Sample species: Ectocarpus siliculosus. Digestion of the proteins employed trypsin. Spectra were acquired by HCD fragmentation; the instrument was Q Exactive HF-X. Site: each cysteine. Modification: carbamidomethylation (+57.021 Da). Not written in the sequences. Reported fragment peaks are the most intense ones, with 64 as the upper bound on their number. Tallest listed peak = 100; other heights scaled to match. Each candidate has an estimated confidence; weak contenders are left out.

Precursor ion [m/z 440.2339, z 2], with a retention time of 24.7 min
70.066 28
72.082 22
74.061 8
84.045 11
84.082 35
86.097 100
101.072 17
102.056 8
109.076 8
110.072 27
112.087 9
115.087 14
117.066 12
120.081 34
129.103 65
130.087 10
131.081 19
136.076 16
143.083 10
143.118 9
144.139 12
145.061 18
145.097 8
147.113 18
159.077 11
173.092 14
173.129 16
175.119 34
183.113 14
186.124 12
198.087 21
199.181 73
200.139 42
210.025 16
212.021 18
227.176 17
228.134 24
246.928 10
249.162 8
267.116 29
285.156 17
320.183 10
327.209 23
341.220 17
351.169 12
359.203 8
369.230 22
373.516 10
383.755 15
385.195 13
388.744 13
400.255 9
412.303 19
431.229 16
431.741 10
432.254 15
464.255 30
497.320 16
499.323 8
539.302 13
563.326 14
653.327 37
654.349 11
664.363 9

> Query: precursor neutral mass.
That works out to 878.453 Da: (m/z − 1.00728) × 2.

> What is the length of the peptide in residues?
Residue count: 9.

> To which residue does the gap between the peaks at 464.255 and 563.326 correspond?
The residue mass of valine (V) is 99.068, which matches the gap of 99.071.

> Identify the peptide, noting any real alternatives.
GSATVLM[Oxidation]GK, very strong, 99%

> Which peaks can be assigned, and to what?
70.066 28 ?
72.082 22 immonium V
74.061 8 immonium T
84.045 11 ?
84.082 35 immonium K-NH3
86.097 100 immonium L/I
101.072 17 ?
102.056 8 ?
109.076 8 ?
110.072 27 ?
112.087 9 ?
115.087 14 ?
117.066 12 a2
120.081 34 ?
129.103 65 y1-H2O
130.087 10 y1-NH3
131.081 19 ?
136.076 16 ?
143.083 10 ?
143.118 9 ?
144.139 12 ?
145.061 18 b2
145.097 8 ?
147.113 18 y1
159.077 11 ?
173.092 14 ?
173.129 16 ?
175.119 34 ?
183.113 14 ?
186.124 12 y2-H2O
198.087 21 b3-H2O
199.181 73 ?
200.139 42 ?
210.025 16 ?
212.021 18 ?
227.176 17 ?
228.134 24 ?
246.928 10 ?
249.162 8 ?
267.116 29 ?
285.156 17 ?
320.183 10 ?
327.209 23 ?
341.220 17 ?
351.169 12 y3
359.203 8 y7-H2O++
369.230 22 ?
373.516 10 ?
383.755 15 ?
385.195 13 ?
388.744 13 ?
400.255 9 y4-CH4SO
412.303 19 ?
431.229 16 parent-H2O++
431.741 10 ?
432.254 15 ?
464.255 30 y4
497.320 16 ?
499.323 8 y5-CH4SO
539.302 13 ?
563.326 14 y5
653.327 37 ?
654.349 11 ?
664.363 9 y6